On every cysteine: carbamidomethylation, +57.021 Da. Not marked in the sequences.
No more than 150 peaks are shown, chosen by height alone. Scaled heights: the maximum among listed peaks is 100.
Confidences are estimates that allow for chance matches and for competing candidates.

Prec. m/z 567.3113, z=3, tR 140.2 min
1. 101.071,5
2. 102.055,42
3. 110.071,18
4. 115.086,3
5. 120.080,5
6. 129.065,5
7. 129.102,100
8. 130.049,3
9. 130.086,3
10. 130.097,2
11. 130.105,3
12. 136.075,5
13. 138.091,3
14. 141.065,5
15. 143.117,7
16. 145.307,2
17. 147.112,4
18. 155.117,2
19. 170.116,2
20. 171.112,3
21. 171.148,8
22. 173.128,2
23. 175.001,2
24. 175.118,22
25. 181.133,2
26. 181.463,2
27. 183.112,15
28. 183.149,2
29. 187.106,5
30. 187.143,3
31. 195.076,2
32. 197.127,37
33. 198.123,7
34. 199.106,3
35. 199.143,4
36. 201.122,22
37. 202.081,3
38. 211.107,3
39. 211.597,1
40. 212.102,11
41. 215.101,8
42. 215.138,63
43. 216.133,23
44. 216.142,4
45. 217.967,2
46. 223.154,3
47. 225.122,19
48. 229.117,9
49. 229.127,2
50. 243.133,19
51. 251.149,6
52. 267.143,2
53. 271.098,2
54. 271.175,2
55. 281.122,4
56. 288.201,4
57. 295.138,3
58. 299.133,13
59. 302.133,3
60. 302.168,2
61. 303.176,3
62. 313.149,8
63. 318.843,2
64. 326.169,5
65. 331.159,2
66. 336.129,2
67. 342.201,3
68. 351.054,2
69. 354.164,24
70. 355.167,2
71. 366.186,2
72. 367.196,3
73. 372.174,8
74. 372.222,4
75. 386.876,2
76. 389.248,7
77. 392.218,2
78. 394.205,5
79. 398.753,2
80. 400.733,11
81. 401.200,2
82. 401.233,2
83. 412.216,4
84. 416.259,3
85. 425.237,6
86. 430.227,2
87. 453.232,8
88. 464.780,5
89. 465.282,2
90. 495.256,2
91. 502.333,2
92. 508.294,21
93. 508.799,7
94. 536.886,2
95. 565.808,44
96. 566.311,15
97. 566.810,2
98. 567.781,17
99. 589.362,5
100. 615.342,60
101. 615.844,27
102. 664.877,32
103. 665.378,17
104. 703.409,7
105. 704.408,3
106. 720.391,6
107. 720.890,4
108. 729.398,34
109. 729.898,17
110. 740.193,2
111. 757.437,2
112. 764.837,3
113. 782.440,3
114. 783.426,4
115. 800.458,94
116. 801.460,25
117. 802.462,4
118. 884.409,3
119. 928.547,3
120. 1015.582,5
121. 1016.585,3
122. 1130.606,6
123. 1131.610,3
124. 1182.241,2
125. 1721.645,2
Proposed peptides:
1. ELEVVDSKPNSITLR, 0.99
Calculated monoisotopic mass: 1698.9152 Da | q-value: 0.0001 | Protein match: Fibronectin type III domain containing protein (Bm4801, A0A4E9F3V9) | Protein positions: 2830-2844 | Observed mass: 1698.912 Da | Residues the ladder does not order: E1-L2
Ions assigned:
| m/z | ion |
|---|---|
| 102.06 | a1 |
| 171.15 | internal VV-CO |
| 173.13 | internal SI-CO |
| 175.12 | y1 |
| 183.11 | internal SI-H2O |
| 187.11 | internal VD-CO |
| 198.12 | internal SK-H2O |
| 199.14 | internal VV |
| 201.12 | internal SI |
| 202.08 | internal NS |
| 211.11 | internal EV-H2O |
| 212.10 | internal PN |
| 215.10 | internal VD |
| 215.14 | a2 |
| 216.13 | internal SK |
| 216.14 | a2 M+1 |
| 225.12 | b2-H2O |
| 229.12 | internal EV |
| 243.13 | b2 |
| 271.18 | y2-NH3 |
| 281.12 | internal PNS-H2O |
| 288.20 | y2 |
| 299.13 | internal PNS |
| 302.13 | internal VDS |
| 302.17 | internal SIT |
| 313.15 | internal DSK-H2O |
| 331.16 | internal DSK |
| 342.20 | internal LEV |
| 354.16 | b3-H2O |
| 355.17 | b3-H2O M+1 |
| 372.17 | b3 |
| 372.22 | y3-NH3 |
| 389.25 | y3 |
| 392.22 | y7-NH3++ |
| 400.73 | y7++ |
| 401.20 | internal VVDS |
| 401.23 | y7++ M+1 |
| 412.22 | internal PNSI |
| 430.23 | internal VDSK |
| 453.23 | b4-H2O |
| 464.78 | y8++ |
| 465.28 | y8++ M+1 |
| 502.33 | y4 |
| 508.29 | y9++ |
| 508.80 | y9++ M+1 |
| 589.36 | y5 |
| 615.34 | y11++ |
| 615.84 | y11++ M+1 |
| 664.88 | y12++ |
| 665.38 | y12++ M+1 |
| 703.41 | y6 |
| 704.41 | y6 M+1 |
| 720.39 | y13-H2O++ |
| 720.89 | y13-H2O++ M+1 |
| 729.40 | y13++ |
| 729.90 | y13++ M+1 |
| 782.44 | y7-H2O |
| 783.43 | y7-NH3 |
| 800.46 | y7 |
| 801.46 | y7 M+1 |
| 802.46 | y7 M+2 |
| 928.55 | y8 |
| 1015.58 | y9 |
| 1016.59 | y9 M+1 |
| 1130.61 | y10 |
| 1131.61 | y10 M+1 |

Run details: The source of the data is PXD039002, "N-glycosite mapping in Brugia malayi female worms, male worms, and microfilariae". The material is from Brugia malayi. The proteins were cleaved with trypsin. Run on Q Exactive.